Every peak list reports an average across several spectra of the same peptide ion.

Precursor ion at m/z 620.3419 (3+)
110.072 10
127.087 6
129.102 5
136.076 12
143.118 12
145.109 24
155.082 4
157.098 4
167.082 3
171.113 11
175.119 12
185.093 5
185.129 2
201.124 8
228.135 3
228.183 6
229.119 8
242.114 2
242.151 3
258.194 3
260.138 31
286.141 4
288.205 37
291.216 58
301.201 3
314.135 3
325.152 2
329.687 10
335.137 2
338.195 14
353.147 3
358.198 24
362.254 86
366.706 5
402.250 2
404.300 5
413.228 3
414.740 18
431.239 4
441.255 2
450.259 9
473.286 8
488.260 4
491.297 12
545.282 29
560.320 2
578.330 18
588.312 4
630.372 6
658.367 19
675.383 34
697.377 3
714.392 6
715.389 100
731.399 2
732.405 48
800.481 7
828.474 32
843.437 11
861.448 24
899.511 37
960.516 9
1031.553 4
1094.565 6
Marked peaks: 291.216 -> y1 +K(itraq4); 362.254 -> y2 +A; 491.297 -> y3 +E; 578.330 -> y4 +S; 675.383 -> y5 +P; 338.195 -> y5 2+; 732.405 -> y6 +G; 366.706 -> y6 2+; 861.448 -> y7 +E; 960.516 -> y8 +V; 1031.553 -> y9 +A; 431.239 -> b4; 488.260 -> b5 +G; 545.282 -> b6 +G; 658.367 -> b7 +L; 715.389 -> b8 +G; 828.474 -> b9 +L; 899.511 -> b10 +A; 473.286 -> y3-H2O; 560.320 -> y4-H2O; 714.392 -> y6-H2O; 843.437 -> y7-H2O; 413.228 -> b4-H2O; 697.377 -> b8-H2O; 630.372 -> a7; 800.481 -> a9; 127.087 -> int. GP-CO; 143.118 -> int. GL-CO; 155.082 -> int. GP; 157.098 -> int. PS-CO; 167.082 -> int. PS-H2O; 171.113 -> int. GL; 185.093 -> int. PS; 185.129 -> int. LA; 201.124 -> int. VE-CO; 228.135 -> int. GGL; 229.119 -> int. VE; 242.114 -> int. GPS; 242.151 -> int. GLA; 286.141 -> int. VEG; 314.135 -> int. PSE; 145.109 -> tag ion
Interpretation: (itraq4)-GAGTGGLGLAVEGPSEAK(itraq4), 0.99
PTMs: an iTRAQ 4-plex tag on the N-terminus and an iTRAQ 4-plex tag on K18
Theoretical neutral mass: 1858.0040 Da
Intensity explained: 77%
Cleavages seen: 14 of 17

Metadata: The sample derives from Plasmodium falciparum. Fragmented using HCD.